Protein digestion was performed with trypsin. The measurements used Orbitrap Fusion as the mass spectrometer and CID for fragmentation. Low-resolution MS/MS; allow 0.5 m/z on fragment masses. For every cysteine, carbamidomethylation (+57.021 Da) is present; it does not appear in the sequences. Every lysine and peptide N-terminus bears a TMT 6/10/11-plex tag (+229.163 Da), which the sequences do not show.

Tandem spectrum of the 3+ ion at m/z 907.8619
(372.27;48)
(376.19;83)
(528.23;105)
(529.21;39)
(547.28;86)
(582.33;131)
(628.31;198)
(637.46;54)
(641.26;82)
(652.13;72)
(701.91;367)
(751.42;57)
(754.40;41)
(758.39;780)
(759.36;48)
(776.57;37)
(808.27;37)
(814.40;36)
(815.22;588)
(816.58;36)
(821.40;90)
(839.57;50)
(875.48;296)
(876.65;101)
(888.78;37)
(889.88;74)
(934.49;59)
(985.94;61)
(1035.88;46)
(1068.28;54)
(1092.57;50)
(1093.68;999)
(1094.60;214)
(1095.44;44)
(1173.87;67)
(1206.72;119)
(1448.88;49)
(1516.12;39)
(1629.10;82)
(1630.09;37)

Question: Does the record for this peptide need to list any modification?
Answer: No reportable modification.

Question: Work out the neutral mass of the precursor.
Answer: 2720.564 Da. Working: subtract the proton mass 1.00728 from the m/z, then multiply by 3.

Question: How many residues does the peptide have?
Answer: Length: 21 residues.

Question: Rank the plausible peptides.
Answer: AAPLPPVPTTVELLPNMVEFK (prob. 0.99)

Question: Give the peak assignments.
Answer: 372.27 (b_2), 376.19 (y_1), 547.28 (y_7++), 582.33 (b_4), 628.31 (b_11-H2O++), 637.46 (b_11++), 701.91 (b_12++), 751.42 (y_4), 758.39 (b_13++), 776.57 (b_6), 815.22 (b_14++), 875.48 (b_7 or y_13++), 985.94 (b_17++), 1035.88 (b_18++), 1093.68 (y_7), 1094.60 (y_7 M+1), 1173.87 (b_20++), 1206.72 (y_8), 1448.88 (y_10), 1629.10 (b_14), 1630.09 (b_14 M+1)

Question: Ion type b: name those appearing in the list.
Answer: b2, b4, b6, b11, b12, b13, b14, b17, b18 and b20.

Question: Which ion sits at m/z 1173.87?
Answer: Ion b_20++ is the peak at m/z 1173.87: the first 20 residues (AAPLPPVPTTVELLPNMVEF), charge 2+.

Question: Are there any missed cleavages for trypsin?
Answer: No.